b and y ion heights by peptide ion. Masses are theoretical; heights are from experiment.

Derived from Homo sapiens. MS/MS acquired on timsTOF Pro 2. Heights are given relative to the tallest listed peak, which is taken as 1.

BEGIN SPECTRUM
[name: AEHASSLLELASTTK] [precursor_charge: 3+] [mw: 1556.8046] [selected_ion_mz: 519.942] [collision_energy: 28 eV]
'338.146','0.26' <b3>;
'349.208','0.40' <y3>;
'409.183','0.30' <b4>;
'436.240','0.29' <y4>;
'469.733','0.48' <b9(2+)>;
'496.215','0.41' <b5>;
'507.277','0.49' <y5>;
'583.247','0.31' <b6>;
'620.361','0.53' <y6>;
'679.370','0.06' <y13(2+)>;
'696.331','0.43' <b7>;
'749.404','1.00' <y7>;
'809.415','0.38' <b8>;
'862.488','0.13' <y8>;
'938.458','0.56' <b9>
END SPECTRUM

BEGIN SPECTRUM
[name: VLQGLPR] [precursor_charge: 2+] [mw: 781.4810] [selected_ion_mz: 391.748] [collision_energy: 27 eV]
'272.172','0.99' <y2>;
'341.218','0.64' <b3>;
'442.277','0.50' <y4>;
'570.336','1.00' <y5>;
'683.420','0.75' <y6>
END SPECTRUM

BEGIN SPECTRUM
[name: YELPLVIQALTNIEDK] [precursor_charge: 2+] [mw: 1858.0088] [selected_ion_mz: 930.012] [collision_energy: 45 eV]
'293.113','0.74' <b2>;
'391.182','0.45' <y3>;
'406.197','0.46' <b3>;
'503.250','0.82' <b4>;
'504.266','0.44' <y4>;
'616.334','0.28' <b5>;
'618.309','0.39' <y5>;
'715.403','0.53' <b6>;
'719.357','0.69' <y6>;
'828.487','0.69' <b7>;
'832.441','0.46' <y7>;
'903.478','0.93' <y8>;
'956.545','0.14' <b8>;
'1027.582','0.37' <b9>;
'1031.537','1.00' <y9>;
'1140.666','0.17' <b10>;
'1144.621','0.44' <y10>;
'1243.689','0.44' <y11>;
'1356.773','0.06' <y12>;
'1453.826','0.41' <y13>
END SPECTRUM

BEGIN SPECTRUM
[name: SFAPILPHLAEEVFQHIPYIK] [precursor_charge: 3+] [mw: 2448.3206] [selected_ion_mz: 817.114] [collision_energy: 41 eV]
'235.108','0.57' <b2>;
'260.197','0.35' <y2>;
'306.145','0.24' <b3>;
'403.198','0.25' <b4>;
'423.260','0.18' <y3>;
'516.282','0.22' <b5>;
'520.313','0.39' <y4>;
'572.829','0.19' <y9(2+)>;
'629.366','0.16' <b6>;
'633.397','0.15' <y5>;
'637.351','0.28' <y10(2+)>;
'701.872','0.20' <y11(2+)>;
'770.456','0.23' <y6>;
'793.932','0.17' <y13(2+)>;
'840.443','0.21' <b15(2+)>;
'862.462','0.35' <y14(2+)>;
'863.477','0.13' <b8>;
'898.515','0.12' <y7>;
'908.973','0.45' <b16(2+)>;
'910.988','1.00' <y15(2+)>;
'965.515','0.20' <b17(2+)>;
'967.530','0.37' <y16(2+)>;
'1024.072','0.22' <y17(2+)>;
'1045.583','0.12' <y8>;
'1047.599','0.08' <b10>;
'1072.599','0.52' <y18(2+)>;
'1095.573','0.16' <b19(2+)>;
'1108.117','0.41' <y19(2+)>;
'1144.651','0.06' <y9>;
'1152.115','0.13' <b20(2+)>;
'1176.641','0.11' <b11>;
'1273.694','0.06' <y10>;
'1305.684','0.16' <b12>;
'1402.737','0.08' <y11>;
'1404.752','0.02' <b13>;
'1473.774','0.22' <y12>;
'1586.858','0.07' <y13>
END SPECTRUM

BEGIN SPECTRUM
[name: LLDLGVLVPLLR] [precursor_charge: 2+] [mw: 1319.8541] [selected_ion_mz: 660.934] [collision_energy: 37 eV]
'342.202','0.74' <b3>;
'498.340','0.22' <y4>;
'597.408','0.17' <y5>;
'710.492','0.58' <y6>;
'724.460','0.09' <b7>;
'809.561','0.79' <y7>;
'866.582','1.00' <y8>;
'1094.693','0.40' <y10>
END SPECTRUM

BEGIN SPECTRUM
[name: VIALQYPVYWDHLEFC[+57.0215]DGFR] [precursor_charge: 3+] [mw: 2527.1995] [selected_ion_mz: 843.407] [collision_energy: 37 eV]
'284.197','0.36' <b3>;
'379.209','0.23' <y3>;
'397.281','0.28' <b4>;
'525.340','0.43' <b5>;
'590.764','0.34' <y9(2+)>;
'648.277','0.48' <y10(2+)>;
'688.403','0.38' <b6>;
'741.317','0.27' <y11(2+)>;
'743.380','0.38' <b12(2+)>;
'785.456','0.28' <b7>;
'801.335','0.14' <y6>;
'822.849','0.58' <y12(2+)>;
'864.443','0.39' <b14(2+)>;
'872.383','0.46' <y13(2+)>;
'920.909','0.23' <y14(2+)>;
'930.377','0.35' <y7>;
'1002.441','1.00' <y15(2+)>;
'1043.462','0.34' <y8>;
'1066.470','0.51' <y16(2+)>;
'1075.506','0.31' <b17(2+)>;
'1123.012','0.37' <y17(2+)>;
'1158.531','0.14' <y18(2+)>;
'1180.520','0.19' <y9>;
'1295.547','0.28' <y10>
END SPECTRUM

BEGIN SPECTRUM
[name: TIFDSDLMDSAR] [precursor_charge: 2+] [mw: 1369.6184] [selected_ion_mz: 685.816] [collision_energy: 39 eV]
'333.188','0.34' <y3>;
'448.215','0.39' <y4>;
'477.234','0.27' <b4>;
'579.255','0.35' <y5>;
'692.340','0.16' <y6>;
'807.367','0.24' <y7>;
'894.399','0.72' <y8>;
'1009.425','0.21' <y9>;
'1156.494','1.00' <y10>
END SPECTRUM

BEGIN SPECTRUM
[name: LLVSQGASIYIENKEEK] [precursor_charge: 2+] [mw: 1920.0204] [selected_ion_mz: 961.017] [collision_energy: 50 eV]
'227.175','0.53' <b2>;
'326.244','0.44' <b3>;
'405.198','0.74' <y3>;
'413.276','0.50' <b4>;
'533.293','0.74' <y4>;
'541.334','0.40' <b5>;
'647.336','0.63' <y5>;
'669.393','0.76' <b7>;
'756.425','1.00' <b8>;
'776.378','0.54' <y6>;
'869.509','0.34' <b9>;
'889.463','0.43' <y7>;
'1032.572','0.22' <b10>;
'1052.526','0.64' <y8>;
'1165.610','0.63' <y9>;
'1252.642','0.45' <y10>;
'1323.679','0.39' <y11>;
'1380.701','0.36' <y12>;
'1508.759','0.19' <y13>;
'1595.791','0.39' <y14>
END SPECTRUM

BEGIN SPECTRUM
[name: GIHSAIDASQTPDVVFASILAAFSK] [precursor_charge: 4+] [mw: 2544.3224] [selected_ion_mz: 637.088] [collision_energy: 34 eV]
'375.231','0.90' <y7(2+)>;
'381.213','0.09' <y3>;
'452.250','0.78' <y4>;
'466.241','0.86' <b5>;
'523.287','0.76' <y5>;
'541.267','0.82' <b11(2+)>;
'579.325','0.26' <b6>;
'636.372','0.98' <y6>;
'694.352','0.51' <b7>;
'696.841','0.41' <b14(2+)>;
'746.376','1.00' <b15(2+)>;
'749.456','0.45' <y7>;
'765.389','0.58' <b8>;
'836.488','0.66' <y8>;
'852.421','0.54' <b9>;
'907.525','0.52' <y9>;
'1054.593','0.36' <y10>;
'1081.527','0.40' <b11>;
'1392.675','0.39' <b14>
END SPECTRUM

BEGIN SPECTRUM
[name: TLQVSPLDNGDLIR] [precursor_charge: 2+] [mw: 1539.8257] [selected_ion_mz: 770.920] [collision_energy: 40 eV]
'343.198','0.57' <b3>;
'401.287','0.62' <y3>;
'442.266','0.50' <b4>;
'516.314','0.71' <y4>;
'529.298','0.22' <b5>;
'573.336','0.38' <y5>;
'687.378','0.29' <y6>;
'802.405','0.42' <y7>;
'915.489','0.28' <y8>;
'1012.542','0.71' <y9>;
'1099.574','1.00' <y10>;
'1198.643','0.47' <y11>;
'1326.701','0.19' <y12>
END SPECTRUM

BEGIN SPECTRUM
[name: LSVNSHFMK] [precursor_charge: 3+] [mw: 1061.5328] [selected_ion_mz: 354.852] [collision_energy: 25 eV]
'325.160','0.45' <y5(2+)>;
'425.222','0.38' <y3>;
'475.232','0.41' <y8(2+)>;
'562.281','0.27' <y4>;
'649.313','0.33' <y5>;
'763.356','1.00' <y6>;
'862.424','0.21' <y7>
END SPECTRUM